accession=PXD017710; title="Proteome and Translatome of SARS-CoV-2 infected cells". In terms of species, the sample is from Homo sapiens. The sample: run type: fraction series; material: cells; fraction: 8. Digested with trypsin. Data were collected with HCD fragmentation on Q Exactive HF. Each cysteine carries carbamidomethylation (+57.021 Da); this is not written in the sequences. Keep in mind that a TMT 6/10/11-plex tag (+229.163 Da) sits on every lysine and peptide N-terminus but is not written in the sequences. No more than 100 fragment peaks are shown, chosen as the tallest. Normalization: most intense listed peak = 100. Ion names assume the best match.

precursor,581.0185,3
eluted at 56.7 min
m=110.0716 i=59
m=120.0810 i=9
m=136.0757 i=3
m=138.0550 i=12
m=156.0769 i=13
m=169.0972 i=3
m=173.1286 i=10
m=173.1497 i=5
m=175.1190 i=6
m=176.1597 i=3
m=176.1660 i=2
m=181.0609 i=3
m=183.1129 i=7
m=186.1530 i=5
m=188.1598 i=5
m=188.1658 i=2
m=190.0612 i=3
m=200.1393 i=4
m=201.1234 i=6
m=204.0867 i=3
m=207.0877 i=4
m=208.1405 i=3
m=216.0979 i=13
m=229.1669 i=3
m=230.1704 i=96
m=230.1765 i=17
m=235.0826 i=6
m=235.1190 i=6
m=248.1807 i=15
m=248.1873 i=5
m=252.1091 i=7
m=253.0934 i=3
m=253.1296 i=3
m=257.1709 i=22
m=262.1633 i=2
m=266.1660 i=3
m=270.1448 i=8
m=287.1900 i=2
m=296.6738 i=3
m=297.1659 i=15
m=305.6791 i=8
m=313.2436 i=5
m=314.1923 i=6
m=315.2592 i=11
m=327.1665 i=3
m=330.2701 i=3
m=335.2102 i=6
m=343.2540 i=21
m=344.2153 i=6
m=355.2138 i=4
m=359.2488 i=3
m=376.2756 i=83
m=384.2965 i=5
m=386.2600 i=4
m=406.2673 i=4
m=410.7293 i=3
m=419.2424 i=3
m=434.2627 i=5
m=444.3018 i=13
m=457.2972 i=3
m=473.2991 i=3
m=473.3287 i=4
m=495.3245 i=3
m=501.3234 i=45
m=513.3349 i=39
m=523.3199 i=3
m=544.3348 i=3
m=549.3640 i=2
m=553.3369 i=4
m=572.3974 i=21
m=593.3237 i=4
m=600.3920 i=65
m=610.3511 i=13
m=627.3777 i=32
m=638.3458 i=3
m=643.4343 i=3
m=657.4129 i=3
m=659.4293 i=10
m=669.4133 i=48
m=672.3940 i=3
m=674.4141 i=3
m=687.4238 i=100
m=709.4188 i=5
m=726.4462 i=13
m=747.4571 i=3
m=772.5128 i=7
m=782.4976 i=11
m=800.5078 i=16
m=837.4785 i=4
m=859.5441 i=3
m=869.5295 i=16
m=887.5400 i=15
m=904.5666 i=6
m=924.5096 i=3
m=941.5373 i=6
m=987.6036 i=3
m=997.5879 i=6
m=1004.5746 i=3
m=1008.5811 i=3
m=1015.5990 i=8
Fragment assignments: 376.2756 = y1+ +K, 513.3349 = y2+ +H, 257.1709 = y2++, 627.3777 = y3+ +N, 314.1923 = y3++, 726.4462 = y4+ +V, 941.5373 = y6+ +SQ, 343.2540 = b1+ +L, 444.3018 = b2+ +T, 501.3234 = b3+ +G, 600.3920 = b4+ +V, 687.4238 = b5+ +S, 800.5078 = b6+ +I, 887.5400 = b7+ +S, 1015.5990 = b8+ +Q, 359.2488 = y1-NH3+, 495.3245 = y2-H2O+, 610.3511 = y3-NH3+, 305.6791 = y3-NH3++, 709.4188 = y4-NH3+, 355.2138 = y4-NH3++, 837.4785 = y5-NH3+, 419.2424 = y5-NH3++, 924.5096 = y6-NH3+, 669.4133 = b5-H2O+, 782.4976 = b6-H2O+, 869.5295 = b7-H2O+, 997.5879 = b8-H2O+, 315.2592 = a1+, 473.3287 = a3+, 572.3974 = a4+, 659.4293 = a5+, 772.5128 = a6+, 859.5441 = a7+, 987.6036 = a8+, 173.1286 = SI-CO internal, 183.1129 = SI-H2O internal, 201.1234 = SI internal, 216.0979 = SQ internal, 252.1091 = NH internal, 110.0716 = imm. H, 230.1704 = whole tag
Ranked matches:
- LTGVSISQVNHK, probability 99%
Mods: only the fixed ones
Elemental formula: C71[13C]8H135N19[15N]2O22
Theoretical neutral mass: 1740.0300 Da
Precursor mass error: +2.1 ppm
Explained intensity: 76%
Bonds covered: 11 of 11
From protein: Flotillin-1 (FLOT1, O75955)
Position in protein: 411-422
Observed mass: 1740.034 Da
Residues the ladder does not order: none